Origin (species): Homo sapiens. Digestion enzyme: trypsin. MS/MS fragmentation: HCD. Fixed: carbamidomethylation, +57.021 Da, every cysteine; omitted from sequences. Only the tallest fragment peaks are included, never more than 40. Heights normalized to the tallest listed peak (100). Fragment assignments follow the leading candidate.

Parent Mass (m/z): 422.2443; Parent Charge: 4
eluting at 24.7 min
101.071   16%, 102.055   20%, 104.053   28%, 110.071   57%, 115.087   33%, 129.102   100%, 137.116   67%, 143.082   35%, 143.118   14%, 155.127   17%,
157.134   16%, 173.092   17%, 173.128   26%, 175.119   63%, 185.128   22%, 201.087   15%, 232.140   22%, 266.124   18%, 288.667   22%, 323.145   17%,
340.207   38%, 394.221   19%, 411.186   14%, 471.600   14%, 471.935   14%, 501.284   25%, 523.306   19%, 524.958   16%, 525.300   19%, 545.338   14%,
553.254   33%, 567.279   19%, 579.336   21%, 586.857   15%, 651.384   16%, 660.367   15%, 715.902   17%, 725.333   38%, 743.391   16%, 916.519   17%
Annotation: 175.12 = y1, 545.34 = y4, 660.37 = y5, 916.52 = y7, 586.86 = y9++, 651.38 = y10++, 715.90 = y11++, 501.28 = y12+++, 524.96 = y13+++, 185.13 = b2, 157.13 = a2, 101.07 = Q immonium, 102.06 = E immonium
Interpretation: IAAEEKKKQDELKR
How sure: almost certain, 99%
Modified residues: none; Calculated monoisotopic mass: 1684.9472 Da; Precursor mass error: +0.5 ppm; Organism: Homo sapiens; Precursor neutral mass: 1684.948 Da